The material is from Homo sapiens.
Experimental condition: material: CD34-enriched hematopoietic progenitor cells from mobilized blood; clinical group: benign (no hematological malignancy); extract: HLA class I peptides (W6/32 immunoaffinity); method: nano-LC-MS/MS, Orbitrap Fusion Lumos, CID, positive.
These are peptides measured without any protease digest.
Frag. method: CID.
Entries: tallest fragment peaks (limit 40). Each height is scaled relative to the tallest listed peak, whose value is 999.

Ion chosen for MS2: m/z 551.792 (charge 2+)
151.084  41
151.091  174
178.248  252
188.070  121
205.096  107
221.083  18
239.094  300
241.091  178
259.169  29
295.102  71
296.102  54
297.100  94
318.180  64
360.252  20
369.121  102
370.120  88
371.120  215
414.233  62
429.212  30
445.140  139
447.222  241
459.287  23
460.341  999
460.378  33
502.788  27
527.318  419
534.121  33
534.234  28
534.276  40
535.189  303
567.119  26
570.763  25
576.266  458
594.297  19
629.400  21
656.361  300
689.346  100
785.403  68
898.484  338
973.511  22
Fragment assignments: 205.096 -> y1, 318.180 -> y2, 414.233 -> b4, 429.212 -> y3-H2O, 447.222 -> y3, 527.318 -> b5, 576.266 -> y4, 656.361 -> b6, 689.346 -> y5, 785.403 -> b7, 898.484 -> b8
Leading candidate: ATLQIEELW
Conf.: 0.99
Not ruled out: none close
Mods: none; Elemental formula: C51H79N11O16; Calculated monoisotopic mass: 1101.5706 Da; Explained intensity: 39%; Cleavages seen: 5 of 8; Protein: PMS1 protein homolog 1 (PMS1, P54277); Protein's organism: Homo sapiens; Precursor neutral mass: 1101.569 Da